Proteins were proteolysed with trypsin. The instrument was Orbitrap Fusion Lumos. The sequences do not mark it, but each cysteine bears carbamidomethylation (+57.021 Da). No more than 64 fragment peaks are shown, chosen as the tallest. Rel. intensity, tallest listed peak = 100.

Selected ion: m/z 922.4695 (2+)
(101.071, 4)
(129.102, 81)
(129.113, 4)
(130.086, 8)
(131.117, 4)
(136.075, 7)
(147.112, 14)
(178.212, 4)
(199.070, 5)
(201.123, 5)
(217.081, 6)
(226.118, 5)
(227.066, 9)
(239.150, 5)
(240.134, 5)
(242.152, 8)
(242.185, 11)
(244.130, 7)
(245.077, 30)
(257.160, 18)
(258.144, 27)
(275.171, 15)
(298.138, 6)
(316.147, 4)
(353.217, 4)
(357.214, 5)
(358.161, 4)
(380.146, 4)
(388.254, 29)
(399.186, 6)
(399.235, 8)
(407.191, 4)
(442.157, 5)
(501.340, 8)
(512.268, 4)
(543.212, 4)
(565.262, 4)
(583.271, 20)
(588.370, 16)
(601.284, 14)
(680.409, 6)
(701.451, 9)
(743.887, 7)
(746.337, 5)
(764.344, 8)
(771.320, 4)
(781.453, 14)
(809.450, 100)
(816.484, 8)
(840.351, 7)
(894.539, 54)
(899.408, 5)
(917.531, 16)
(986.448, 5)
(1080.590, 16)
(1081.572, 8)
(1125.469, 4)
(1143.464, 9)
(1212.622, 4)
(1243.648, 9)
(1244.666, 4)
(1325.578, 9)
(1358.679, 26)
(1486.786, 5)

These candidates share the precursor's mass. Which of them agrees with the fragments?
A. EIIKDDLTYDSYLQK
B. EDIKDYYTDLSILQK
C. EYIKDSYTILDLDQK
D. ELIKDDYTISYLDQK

B
Totals of matched b and y ions: 3 for A, 18 for B, 3 for C and 2 for D.

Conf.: 0.99
Peak annotations:
129.102	y1-H2O
245.077	b2
388.254	y3
258.144	y2-NH3
1358.679	y11
583.271	b5-H2O
257.160	y2-H2O
588.370	y5
1080.590	y9
917.531	y8
275.171	y2
601.284	b5
147.112	y1
242.185	internal-IK
1243.648	y10
1143.464	b9
1325.578	b11-H2O
227.066	b2-H2O
701.451	y6
501.340	y4
764.344	b6
816.484	y7
130.086	y1-NH3
136.075	immonium Y
244.130	internal-KD
743.887	y12++
298.138	internal-DLS-H2O
217.081	a2
201.123	internal-LS
357.214	internal-DIK
1486.786	y12
442.157	internal-DYY
746.337	b6-H2O
1125.469	b9-H2O
101.071	immonium Q
380.146	internal-YTD
358.161	b3
316.147	internal-DLS
407.191	internal-KDY